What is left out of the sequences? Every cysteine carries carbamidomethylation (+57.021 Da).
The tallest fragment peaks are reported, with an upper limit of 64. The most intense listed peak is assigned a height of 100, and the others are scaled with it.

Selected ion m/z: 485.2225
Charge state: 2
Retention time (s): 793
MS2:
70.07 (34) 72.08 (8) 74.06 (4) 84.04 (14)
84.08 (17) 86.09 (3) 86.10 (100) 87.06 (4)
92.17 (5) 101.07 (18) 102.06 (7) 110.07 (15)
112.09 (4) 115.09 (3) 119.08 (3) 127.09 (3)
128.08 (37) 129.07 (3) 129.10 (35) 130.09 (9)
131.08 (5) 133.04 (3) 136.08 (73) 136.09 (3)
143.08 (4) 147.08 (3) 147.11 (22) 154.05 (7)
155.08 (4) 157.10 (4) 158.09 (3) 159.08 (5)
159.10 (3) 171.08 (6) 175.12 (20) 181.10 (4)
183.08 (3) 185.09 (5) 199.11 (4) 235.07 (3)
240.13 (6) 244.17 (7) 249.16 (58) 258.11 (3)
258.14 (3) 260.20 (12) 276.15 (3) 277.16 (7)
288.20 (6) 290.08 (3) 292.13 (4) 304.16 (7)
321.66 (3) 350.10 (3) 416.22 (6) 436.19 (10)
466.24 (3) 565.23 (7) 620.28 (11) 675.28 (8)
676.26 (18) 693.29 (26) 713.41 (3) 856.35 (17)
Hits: {"LYQECEK": "near certain"}
Elemental formula: C41H64N10O15S; Theoretical neutral mass: 968.4273 Da; Intensity explained: 62%; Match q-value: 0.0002; Protein match: Heat shock 70 kDa protein 4L (Hspa4l, P48722); Protein positions: 266-272; Organism: Mus musculus; Observed mass: 968.430 Da; Stretches of unproven order: none
Assignments:
* 84.04 = imm(E-H2O)
* 84.08 = imm(K-NH3)
* 86.10 = imm(L/I)
* 101.07 = imm(Q)
* 102.06 = imm(E)
* 129.10 = y1-H2O
* 130.09 = y1-NH3
* 133.04 = imm(C(cam))
* 136.08 = imm(Y)
* 147.11 = y1
* 249.16 = a2
* 258.11 = int. QE
* 258.14 = y2-H2O
* 276.15 = y2
* 277.16 = b2
* 290.08 = int. EC
* 292.13 = int. YQ
* 436.19 = y3
* 565.23 = y4
* 675.28 = y5-H2O
* 676.26 = y5-NH3
* 693.29 = y5
* 856.35 = y6

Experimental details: The material is from Mus musculus. The study tests a simple gas-curtain device (NanoBlow) that keeps contaminant ions out of the mass spectrometer inlet during nanoLC-MS. A mouse brain tryptic digest was injected repeatedly at two peptide loads to follow contaminant build-up and peptide identifications over many injections. Experimental condition: material: brain tryptic digest; dose: 100 ng peptide injected. The peptides come from proteins digested with trypsin. For these measurements the instrument was Q Exactive and fragmentation was done by HCD.